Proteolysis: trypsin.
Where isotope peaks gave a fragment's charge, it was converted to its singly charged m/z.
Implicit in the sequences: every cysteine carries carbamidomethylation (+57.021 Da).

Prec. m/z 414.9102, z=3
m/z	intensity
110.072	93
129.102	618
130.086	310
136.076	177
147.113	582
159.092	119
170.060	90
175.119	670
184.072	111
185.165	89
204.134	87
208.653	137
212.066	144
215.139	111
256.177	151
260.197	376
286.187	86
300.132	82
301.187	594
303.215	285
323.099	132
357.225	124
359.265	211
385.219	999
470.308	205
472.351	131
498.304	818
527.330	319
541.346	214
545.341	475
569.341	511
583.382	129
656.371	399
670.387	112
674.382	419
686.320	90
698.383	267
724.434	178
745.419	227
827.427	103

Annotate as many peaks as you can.
y1 +R	175.119
y2 +K	303.215
y3^2+ +L	208.653
y4 +E	545.341
y5 +E	674.382
y6 +A	745.419
b2 +RV	256.177
b3 +E	385.219
b4 +L	498.304
b5 +A	569.341
b6 +E	698.383
b7 +E	827.427
y2-NH3	286.187
y4-H2O	527.330
y5-H2O	656.371
a3	357.225
a4	470.308
a5	541.346
a6	670.387

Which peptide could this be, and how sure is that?
RVELAEELKR
Confidence: high
Could also be: n/a

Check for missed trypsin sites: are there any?
Cleavage was missed after R1 and K9, for a total of 2.

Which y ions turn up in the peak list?
y1, y2, y3, y4, y5 and y6.

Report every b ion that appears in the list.
b2, b3, b4, b5, b6 and b7.

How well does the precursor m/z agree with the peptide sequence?
The calculated value is m/z 414.9103, and the resulting error is -0.3 ppm.